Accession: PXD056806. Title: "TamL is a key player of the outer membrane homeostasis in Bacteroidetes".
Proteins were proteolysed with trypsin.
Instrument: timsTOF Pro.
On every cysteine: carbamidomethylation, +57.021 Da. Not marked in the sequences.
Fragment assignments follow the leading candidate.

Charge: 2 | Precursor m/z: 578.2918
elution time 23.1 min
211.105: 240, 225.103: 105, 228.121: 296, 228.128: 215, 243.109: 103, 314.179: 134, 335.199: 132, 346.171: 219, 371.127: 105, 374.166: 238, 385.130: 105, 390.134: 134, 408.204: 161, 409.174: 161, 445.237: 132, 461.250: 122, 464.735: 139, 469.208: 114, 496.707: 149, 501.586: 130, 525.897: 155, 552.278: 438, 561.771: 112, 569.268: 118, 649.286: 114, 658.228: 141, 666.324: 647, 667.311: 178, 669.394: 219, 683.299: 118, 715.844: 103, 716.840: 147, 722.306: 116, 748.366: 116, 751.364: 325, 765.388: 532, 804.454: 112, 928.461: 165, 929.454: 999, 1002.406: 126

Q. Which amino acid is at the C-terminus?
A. Lysine, symbol K.

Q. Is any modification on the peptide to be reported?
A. Modifications to report: none.

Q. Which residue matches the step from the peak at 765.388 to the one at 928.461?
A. Between the peaks lies a gap of 163.073, matching tyrosine (Y), for which the residue mass is 163.063.

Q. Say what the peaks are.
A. 211.105: b2-NH3; 374.166: b3-NH3; 464.735: y7++; 552.278: y4; 649.286: y5-NH3; 666.324: y5; 748.366: y6-NH3; 765.388: y6; 928.461: y7

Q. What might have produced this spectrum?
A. LNYVNQNYK (very high, 99%)